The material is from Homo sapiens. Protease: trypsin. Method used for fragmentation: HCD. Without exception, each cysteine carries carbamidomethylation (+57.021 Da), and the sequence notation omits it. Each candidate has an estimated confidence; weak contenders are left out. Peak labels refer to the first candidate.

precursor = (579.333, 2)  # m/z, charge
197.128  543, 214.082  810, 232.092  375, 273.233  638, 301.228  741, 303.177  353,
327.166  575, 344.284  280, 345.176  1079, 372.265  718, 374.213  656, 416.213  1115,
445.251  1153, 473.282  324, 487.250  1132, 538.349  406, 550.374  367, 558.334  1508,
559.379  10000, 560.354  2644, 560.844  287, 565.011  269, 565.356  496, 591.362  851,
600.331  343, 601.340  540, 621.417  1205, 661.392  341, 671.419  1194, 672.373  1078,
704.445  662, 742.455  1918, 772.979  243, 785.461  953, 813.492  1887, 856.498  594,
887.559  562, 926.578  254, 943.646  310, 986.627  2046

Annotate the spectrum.
303.18 = y2 +QR, 374.21 = y3 +A, 445.25 = y4 +A, 558.33 = y5 +I, 671.42 = y6 +L, 742.46 = y7 +A, 813.49 = y8 +A, 926.58 = y9 +L, 232.09 = b2 +(+43.01)-ST, 345.18 = b3 +L, 416.21 = b4 +A, 487.25 = b5 +A, 600.33 = b6 +L, 214.08 = b2-18, 327.17 = b3-18

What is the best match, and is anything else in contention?
(+43.01)-STLAALIAAQR - confident, 99%

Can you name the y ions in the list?
y2, y3, y4, y5, y6, y7, y8 and y9.